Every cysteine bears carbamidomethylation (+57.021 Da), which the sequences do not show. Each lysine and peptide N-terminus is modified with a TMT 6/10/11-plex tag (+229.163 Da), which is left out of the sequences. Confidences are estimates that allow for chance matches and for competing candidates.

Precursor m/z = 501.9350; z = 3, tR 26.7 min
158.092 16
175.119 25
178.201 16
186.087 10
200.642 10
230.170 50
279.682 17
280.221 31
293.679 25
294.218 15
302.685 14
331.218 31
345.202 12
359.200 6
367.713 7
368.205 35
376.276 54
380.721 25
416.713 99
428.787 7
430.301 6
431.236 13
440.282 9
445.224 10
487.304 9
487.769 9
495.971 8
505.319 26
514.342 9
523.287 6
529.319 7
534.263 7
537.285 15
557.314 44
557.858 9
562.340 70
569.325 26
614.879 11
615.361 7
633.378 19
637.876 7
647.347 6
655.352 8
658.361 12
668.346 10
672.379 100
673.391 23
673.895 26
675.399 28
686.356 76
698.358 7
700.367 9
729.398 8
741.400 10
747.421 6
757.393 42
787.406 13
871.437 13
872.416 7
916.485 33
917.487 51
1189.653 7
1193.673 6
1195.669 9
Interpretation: RAEMN(deam)GLAAQGR
Assignment confidence: 99%
PTMs: deamidation on N5; Precursor error: +0.3 ppm; Intensity explained: 34%; Protein: Fructose-bisphosphate aldolase C (Aldoc, P05063); Protein positions: 331-342
Peak labels: {"y(1)": 175.119, "y(4)": 431.236, "y(6)": 615.361, "y(7)": 672.379, "y(8)": 787.406, "b(3)++": 293.679, "b(4)++": 359.200, "b(5)++": 416.713, "b(6)++": 445.224, "b(8)++": 537.285, "y(1)-NH3": 158.092, "y(7)-NH3": 655.352, "b(2)-NH3": 440.282, "b(3)-NH3": 569.325, "b(4)-NH3": 700.367, "b(6)-H2O": 871.437, "b(6)-NH3": 872.416, "cleaved tag": 230.170}

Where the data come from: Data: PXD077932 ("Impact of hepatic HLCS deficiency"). The sample derives from Mus musculus. Experimental condition: run type: fraction series; material: liver; genotype: Hlcs floxed; time: 24 h fasted; tmt mix: eGFP-injected control and iCre-injected Hlcs liver knockout; fraction: 10. Peptides were produced with trypsin as the protease. For these measurements the instrument was Orbitrap Fusion Lumos and fragmentation was done by HCD.